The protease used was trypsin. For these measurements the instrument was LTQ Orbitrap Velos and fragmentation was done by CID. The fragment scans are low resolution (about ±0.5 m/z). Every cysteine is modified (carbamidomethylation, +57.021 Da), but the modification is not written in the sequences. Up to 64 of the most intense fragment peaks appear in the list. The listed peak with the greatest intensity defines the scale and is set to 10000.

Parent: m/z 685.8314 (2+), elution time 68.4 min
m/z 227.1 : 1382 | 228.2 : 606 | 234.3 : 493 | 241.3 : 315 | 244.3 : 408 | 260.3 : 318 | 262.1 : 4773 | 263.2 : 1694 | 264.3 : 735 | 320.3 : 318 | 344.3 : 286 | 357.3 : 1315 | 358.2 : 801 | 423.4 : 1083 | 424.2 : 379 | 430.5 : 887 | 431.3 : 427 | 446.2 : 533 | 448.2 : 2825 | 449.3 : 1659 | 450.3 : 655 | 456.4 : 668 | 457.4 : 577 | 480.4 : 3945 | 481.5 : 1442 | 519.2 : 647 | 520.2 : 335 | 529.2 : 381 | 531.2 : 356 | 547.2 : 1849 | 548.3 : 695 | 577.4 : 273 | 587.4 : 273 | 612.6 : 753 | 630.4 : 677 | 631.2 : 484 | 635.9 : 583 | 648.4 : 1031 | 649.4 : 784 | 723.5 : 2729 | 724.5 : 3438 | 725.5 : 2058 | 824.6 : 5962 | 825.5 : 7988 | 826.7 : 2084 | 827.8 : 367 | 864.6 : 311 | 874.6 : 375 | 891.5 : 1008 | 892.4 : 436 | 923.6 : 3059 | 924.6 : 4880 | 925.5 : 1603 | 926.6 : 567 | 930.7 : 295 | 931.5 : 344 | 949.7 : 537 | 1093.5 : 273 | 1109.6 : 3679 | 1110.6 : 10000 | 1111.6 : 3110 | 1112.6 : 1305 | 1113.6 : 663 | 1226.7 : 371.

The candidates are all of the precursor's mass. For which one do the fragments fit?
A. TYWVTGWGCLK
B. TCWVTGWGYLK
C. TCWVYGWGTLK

Candidate B.

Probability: 0.99
Ions assigned: 234.3 a_2; 244.3 b_2-H2O; 260.3 y_2; 262.1 b_2; 423.4 y_3; 424.2 y_3 isotope; 448.2 b_3; 480.4 y_4; 481.5 y_4 isotope; 519.2 a_4; 630.4 b_5-H2O; 648.4 b_5; 723.5 y_6; 824.6 y_7; 891.5 b_7; 892.4 b_7 isotope; 923.6 y_8; 1093.5 b_9-H2O; 1109.6 y_9